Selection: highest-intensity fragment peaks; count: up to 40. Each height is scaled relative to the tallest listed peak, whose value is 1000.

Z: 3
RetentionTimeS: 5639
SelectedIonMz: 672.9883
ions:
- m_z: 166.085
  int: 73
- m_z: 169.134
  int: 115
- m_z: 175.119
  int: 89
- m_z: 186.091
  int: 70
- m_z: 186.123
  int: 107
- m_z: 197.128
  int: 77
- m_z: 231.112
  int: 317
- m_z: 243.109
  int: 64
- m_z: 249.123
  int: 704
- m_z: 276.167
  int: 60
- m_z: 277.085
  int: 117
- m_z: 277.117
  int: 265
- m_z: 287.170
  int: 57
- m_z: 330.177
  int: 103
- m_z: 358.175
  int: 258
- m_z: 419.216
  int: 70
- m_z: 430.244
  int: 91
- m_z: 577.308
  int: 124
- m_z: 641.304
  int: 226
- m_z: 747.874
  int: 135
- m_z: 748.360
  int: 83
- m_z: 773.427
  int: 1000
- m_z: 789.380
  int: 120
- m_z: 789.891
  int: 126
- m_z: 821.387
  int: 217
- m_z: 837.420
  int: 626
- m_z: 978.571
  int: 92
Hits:
#1 EFVM(+15.99)ENQTGKPVFTAM(+15.99)R (weak, 40%)
Labelled peaks:
m/z 175.119: y1
m/z 641.304: y5
m/z 837.420: y7
m/z 419.216: y7^2+
m/z 747.874: y13^2+
m/z 821.387: y14^2+
m/z 277.117: b2
m/z 577.308: y5-CH4SO
m/z 773.427: y7-CH4SO
m/z 358.175: b3-H2O
m/z 249.123: a2
m/z 169.134: internal PV-CO
m/z 186.123: internal GK
m/z 197.128: internal PV
m/z 243.109: internal NQ
m/z 277.085: internal M(+15.99)E
m/z 287.170: internal TGK

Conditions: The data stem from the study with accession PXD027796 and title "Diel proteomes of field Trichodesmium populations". The sample: organism: Trichodesmium; material: colonies of mixed morphology; setting: open ocean surface, subtropical Atlantic; extract: SDS protein extract, tryptic digest. The protease used was trypsin. Acquisition was done on Q Exactive HF.